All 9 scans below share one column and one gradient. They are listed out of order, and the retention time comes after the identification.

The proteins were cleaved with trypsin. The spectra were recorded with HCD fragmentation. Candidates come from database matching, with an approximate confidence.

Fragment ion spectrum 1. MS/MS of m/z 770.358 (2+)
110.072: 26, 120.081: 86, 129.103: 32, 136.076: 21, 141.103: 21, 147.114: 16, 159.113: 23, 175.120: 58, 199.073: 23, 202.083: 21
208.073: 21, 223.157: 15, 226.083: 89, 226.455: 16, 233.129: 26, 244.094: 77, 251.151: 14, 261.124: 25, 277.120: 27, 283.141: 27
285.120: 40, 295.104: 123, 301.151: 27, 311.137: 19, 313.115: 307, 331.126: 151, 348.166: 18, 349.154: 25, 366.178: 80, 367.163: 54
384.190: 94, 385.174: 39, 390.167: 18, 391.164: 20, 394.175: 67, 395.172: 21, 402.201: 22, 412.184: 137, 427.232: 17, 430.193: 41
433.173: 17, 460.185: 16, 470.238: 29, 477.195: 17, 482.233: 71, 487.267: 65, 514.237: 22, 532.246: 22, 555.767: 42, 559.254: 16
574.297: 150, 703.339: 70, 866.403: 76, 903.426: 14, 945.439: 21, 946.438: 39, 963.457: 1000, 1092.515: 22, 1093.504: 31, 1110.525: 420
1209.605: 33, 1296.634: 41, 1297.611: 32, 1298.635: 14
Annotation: 175.120 is y1; 487.267 is y5; 574.297 is y6; 703.339 is y7; 866.403 is y8; 963.457 is y9; 482.233 is y9²⁺; 1110.525 is y10; 555.767 is y10²⁺; 1209.605 is y11; 1296.634 is y12; 244.094 is b2; 331.126 is b3; 430.193 is b4; 470.238 is y5-NH3; 945.439 is y9-H2O; 946.438 is y9-NH3; 1092.515 is y10-H2O; 1093.504 is y10-NH3; 226.083 is b2-H2O; 313.115 is b3-H2O; 412.184 is b4-H2O; 559.254 is b5-H2O; 402.201 is a4; 202.083 is internal-NS; 233.129 is internal-PY-CO; 261.124 is internal-PY; 283.141 is internal-NSV-H2O; 301.151 is internal-NSV; 385.174 is internal-ESPA; 390.167 is internal-PYE; 120.081 is Imm-F; 136.076 is Imm-Y
Rank 1: ENSVFPYESPAGSR [near certain, 99%]
RT (min): 38.2

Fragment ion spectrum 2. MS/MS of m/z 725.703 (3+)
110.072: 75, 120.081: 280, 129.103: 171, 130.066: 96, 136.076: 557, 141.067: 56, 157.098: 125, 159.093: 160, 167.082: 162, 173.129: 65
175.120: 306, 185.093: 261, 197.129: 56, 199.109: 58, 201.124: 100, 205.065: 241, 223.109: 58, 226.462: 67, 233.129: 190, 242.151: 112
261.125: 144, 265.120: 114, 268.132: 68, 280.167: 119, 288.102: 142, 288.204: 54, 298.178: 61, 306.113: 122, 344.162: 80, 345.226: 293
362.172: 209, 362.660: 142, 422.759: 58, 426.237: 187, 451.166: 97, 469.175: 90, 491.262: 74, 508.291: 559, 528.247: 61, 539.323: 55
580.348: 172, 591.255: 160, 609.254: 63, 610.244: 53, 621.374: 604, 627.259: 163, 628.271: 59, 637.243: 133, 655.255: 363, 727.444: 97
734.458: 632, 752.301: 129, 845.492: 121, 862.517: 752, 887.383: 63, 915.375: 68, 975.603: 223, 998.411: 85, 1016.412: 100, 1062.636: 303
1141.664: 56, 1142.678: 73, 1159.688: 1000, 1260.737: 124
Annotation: 175.120 is y1; 288.204 is y2; 345.226 is y3; 508.291 is y4; 621.374 is y5; 734.458 is y6; 862.517 is y7; 975.603 is y8; 1062.636 is y9; 1159.688 is y10; 580.348 is y10²⁺; 1260.737 is y11; 205.065 is b2; 306.113 is b3; 469.175 is b4; 655.255 is b5; 915.375 is b7; 491.262 is y4-NH3; 845.492 is y7-NH3; 141.067 is b2-CH4SO; 288.102 is b3-H2O; 451.166 is b4-H2O; 591.255 is b5-CH4SO; 637.243 is b5-H2O; 998.411 is b8-H2O; 627.259 is a5; 887.383 is a7; 157.098 is internal-PS-CO; 167.082 is internal-PS-H2O; 173.129 is internal-SI-CO; 185.093 is internal-PS; 199.109 is internal-TP; 201.124 is internal-SI; 233.129 is internal-PY-CO; 242.151 is internal-IQ; 261.125 is internal-PY; 265.120 is internal-TY; 280.167 is internal-PSI-H2O; 298.178 is internal-PSI; 344.162 is internal-PYT-H2O; 362.172 is internal-PYT; 426.237 is internal-PSIQ; 539.323 is internal-PSIQL; 136.076 is Imm-Y; 159.093 is Imm-W
Rank 1: M[+15.9949]GTYWPYTPSIQLLYGLR [near certain, 99%]
RT (min): 78.6

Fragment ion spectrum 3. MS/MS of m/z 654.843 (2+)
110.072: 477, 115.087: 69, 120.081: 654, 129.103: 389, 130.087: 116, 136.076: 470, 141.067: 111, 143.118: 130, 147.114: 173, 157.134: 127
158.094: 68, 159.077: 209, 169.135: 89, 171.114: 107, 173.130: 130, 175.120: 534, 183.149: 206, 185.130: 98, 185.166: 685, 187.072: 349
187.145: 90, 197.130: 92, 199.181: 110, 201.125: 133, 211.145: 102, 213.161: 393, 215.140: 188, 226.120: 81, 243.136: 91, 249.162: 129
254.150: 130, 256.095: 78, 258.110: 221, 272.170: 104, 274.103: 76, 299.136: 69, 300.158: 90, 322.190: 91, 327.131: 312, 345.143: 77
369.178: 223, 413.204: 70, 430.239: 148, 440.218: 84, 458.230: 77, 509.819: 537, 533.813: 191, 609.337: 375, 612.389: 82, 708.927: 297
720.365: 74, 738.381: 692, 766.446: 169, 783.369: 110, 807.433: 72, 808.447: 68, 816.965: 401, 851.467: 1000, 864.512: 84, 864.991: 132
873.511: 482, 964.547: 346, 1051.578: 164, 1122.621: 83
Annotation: 175.120 is y1; 322.190 is y2; 609.337 is y5; 738.381 is y6; 851.467 is y7; 964.547 is y8; 1051.578 is y9; 1122.621 is y10; 187.072 is b2; 258.110 is b3; 345.143 is b4; 458.230 is b5; 158.094 is y1-NH3; 720.365 is y6-H2O; 327.131 is b4-H2O; 440.218 is b5-H2O; 159.077 is a2; 256.095 is internal-DAS-H2O; 274.103 is internal-DAS; 120.081 is Imm-F
Rank 1: ADASLLESTVFR [near certain, 99%]
RT (min): 56.2

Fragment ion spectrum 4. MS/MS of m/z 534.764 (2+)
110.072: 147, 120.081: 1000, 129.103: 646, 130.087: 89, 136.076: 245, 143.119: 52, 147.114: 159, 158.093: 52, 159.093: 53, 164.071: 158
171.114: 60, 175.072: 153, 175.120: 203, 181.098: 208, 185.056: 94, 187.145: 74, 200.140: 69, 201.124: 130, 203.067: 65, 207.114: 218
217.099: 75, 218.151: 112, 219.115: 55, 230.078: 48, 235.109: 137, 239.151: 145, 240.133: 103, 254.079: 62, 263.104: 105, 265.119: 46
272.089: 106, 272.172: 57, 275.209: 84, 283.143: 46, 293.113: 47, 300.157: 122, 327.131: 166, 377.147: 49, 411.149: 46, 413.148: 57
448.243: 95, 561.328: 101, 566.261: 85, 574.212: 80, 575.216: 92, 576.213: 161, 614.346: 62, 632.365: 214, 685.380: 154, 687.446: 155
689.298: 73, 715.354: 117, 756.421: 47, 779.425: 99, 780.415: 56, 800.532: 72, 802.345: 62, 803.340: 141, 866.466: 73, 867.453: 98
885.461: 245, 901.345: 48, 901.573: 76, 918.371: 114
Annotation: 147.114 is y1; 218.151 is y2; 448.243 is y4; 561.328 is y5; 632.365 is y6; 866.466 is y8; 203.067 is b2; 129.103 is y1-H2O; 130.087 is y1-NH3; 200.140 is y2-H2O; 201.124 is y2-NH3; 185.056 is b2-H2O; 272.089 is b3-H2O; 175.072 is a2; 120.081 is Imm-F
Rank 1: DSSFALTEAK [near certain, 99%]
RT (min): 33.2

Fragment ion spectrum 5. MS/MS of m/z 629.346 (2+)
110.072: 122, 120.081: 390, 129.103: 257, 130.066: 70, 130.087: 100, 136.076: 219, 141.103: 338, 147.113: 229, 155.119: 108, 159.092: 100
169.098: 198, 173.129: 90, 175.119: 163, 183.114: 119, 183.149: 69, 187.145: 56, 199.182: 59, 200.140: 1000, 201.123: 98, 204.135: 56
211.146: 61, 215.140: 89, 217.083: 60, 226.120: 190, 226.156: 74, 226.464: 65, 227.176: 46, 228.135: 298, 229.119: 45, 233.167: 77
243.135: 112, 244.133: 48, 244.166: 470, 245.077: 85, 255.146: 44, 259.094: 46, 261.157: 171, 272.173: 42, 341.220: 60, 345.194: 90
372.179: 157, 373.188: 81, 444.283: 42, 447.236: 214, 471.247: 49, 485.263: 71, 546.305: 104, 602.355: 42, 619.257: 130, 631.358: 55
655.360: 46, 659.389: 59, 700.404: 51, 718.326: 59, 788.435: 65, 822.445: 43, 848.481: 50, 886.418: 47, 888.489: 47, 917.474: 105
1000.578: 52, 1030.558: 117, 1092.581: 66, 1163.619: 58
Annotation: 147.113 is y1; 261.157 is y2; 447.236 is y3; 546.305 is y4; 659.389 is y5; 788.435 is y6; 917.474 is y7; 1030.558 is y8; 228.135 is b2; 341.220 is b3; 129.103 is y1-H2O; 130.087 is y1-NH3; 244.133 is y2-NH3; 200.140 is a2; 372.179 is internal-LEE; 471.247 is internal-EEIV; 485.263 is internal-ILEE; 159.092 is Imm-W
Rank 1: NILEEIVWNK [near certain, 99%]
RT (min): 62.4

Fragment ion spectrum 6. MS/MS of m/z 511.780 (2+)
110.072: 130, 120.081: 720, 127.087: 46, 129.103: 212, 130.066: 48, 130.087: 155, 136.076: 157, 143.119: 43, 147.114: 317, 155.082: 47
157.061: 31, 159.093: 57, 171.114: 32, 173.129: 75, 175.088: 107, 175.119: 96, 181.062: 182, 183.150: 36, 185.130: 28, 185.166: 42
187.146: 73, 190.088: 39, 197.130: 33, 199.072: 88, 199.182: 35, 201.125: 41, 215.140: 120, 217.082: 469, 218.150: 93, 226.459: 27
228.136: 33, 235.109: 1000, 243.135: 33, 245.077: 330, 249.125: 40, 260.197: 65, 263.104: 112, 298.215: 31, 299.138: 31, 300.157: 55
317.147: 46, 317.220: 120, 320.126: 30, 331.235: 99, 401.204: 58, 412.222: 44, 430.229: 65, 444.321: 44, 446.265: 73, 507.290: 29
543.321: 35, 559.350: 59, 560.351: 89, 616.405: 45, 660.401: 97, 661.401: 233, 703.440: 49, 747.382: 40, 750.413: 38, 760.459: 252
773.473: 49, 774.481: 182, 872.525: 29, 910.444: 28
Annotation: 147.114 is y1; 218.150 is y2; 331.235 is y3; 444.321 is y4; 616.405 is y6; 703.440 is y7; 760.459 is y8; 263.104 is b2; 320.126 is b3; 129.103 is y1-H2O; 130.087 is y1-NH3; 201.125 is y2-NH3; 235.109 is a2; 185.130 is internal-AL; 298.215 is internal-ALL; 317.147 is internal-GSTA; 120.081 is Imm-F
Rank 1: DFGSTALLAK [near certain, 99%]
RT (min): 44.1

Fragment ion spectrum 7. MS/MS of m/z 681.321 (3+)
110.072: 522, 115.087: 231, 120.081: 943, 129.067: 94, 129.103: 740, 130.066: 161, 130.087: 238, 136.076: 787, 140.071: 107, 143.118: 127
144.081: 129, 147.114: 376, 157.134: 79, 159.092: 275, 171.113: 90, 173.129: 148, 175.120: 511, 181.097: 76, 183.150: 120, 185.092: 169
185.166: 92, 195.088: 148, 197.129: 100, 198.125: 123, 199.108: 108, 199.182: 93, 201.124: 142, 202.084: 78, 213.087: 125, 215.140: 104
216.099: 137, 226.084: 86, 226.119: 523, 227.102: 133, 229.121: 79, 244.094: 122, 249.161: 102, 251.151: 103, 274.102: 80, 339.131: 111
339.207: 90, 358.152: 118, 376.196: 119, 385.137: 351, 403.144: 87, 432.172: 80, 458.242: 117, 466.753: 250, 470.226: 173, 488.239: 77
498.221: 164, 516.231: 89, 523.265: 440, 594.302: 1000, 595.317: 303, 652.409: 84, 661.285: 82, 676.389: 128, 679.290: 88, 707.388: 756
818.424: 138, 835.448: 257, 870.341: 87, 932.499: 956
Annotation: 175.120 is y1; 376.196 is y3; 523.265 is y4; 594.302 is y5; 707.388 is y6; 835.448 is y7; 932.499 is y8; 466.753 is y8²⁺; 403.144 is b4; 516.231 is b5; 679.290 is b6; 818.424 is y7-NH3; 458.242 is y8-NH3²⁺; 213.087 is b2-H2O; 385.137 is b4-H2O; 498.221 is b5-H2O; 661.285 is b6-H2O; 488.239 is a5; 198.125 is internal-PQ-CO; 199.108 is internal-EP-CO; 201.124 is internal-DI-CO; 202.084 is internal-NS; 216.099 is internal-TN; 226.084 is internal-NE-H2O; 226.119 is internal-PQ; 227.102 is internal-EP; 229.121 is internal-DI; 244.094 is internal-NE; 432.172 is internal-STNE; 120.081 is Imm-F; 136.076 is Imm-Y
Rank 1: ETGDIYSTNEPQIAFNSR [near certain, 99%]
RT (min): 48.0

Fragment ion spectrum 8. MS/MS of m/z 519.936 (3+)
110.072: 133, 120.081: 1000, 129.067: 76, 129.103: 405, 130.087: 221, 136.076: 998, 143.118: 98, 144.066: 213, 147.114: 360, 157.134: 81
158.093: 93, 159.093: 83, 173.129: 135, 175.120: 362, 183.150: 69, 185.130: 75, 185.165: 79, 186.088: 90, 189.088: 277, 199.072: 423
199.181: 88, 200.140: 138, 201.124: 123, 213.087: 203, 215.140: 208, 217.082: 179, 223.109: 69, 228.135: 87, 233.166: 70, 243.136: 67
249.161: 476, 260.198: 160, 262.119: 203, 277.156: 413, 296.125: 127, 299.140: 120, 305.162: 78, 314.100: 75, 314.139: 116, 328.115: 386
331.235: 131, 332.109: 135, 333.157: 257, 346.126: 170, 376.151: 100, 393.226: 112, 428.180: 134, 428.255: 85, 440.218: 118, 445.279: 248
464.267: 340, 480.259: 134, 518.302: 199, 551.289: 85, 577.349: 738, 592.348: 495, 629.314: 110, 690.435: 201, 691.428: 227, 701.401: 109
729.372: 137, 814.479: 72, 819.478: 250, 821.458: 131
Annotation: 147.114 is y1; 260.198 is y2; 331.235 is y3; 445.279 is y4; 592.348 is y5; 277.156 is b2; 440.218 is b3; 129.103 is y1-H2O; 130.087 is y1-NH3; 428.255 is y4-NH3; 551.289 is y10-NH3²⁺; 249.161 is a2; 333.157 is internal-FNA; 376.151 is internal-YPD; 428.180 is internal-PDTN; 120.081 is Imm-F; 136.076 is Imm-Y
Rank 1: IYYPDTNVFNALK [near certain, 99%]
RT (min): 60.0

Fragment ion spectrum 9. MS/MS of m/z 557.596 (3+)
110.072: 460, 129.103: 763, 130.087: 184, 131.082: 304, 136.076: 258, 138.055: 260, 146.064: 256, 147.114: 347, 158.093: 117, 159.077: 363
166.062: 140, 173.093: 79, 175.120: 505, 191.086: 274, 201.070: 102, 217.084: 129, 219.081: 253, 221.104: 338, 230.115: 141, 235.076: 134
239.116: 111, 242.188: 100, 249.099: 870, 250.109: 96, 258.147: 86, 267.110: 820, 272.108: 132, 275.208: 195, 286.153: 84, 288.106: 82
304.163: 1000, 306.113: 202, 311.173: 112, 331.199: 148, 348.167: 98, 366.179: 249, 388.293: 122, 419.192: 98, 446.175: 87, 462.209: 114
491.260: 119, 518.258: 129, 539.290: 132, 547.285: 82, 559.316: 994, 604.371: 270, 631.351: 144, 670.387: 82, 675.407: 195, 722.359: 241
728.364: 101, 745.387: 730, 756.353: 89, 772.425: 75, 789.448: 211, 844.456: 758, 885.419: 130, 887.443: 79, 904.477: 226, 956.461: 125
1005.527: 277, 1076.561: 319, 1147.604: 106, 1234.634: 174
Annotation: 147.114 is y1; 275.208 is y2; 388.293 is y3; 604.371 is y5; 675.407 is y6; 789.448 is y7; 904.477 is y8; 1005.527 is y9; 1076.561 is y10; 219.081 is b2; 129.103 is y1-H2O; 130.087 is y1-NH3; 772.425 is y7-NH3; 887.443 is y8-NH3; 201.070 is b2-H2O; 272.108 is b3-H2O; 191.086 is a2; 306.113 is internal-MSS
Rank 1: MSAMSSATDNASELKK [near certain, 99%]
RT (min): 15.6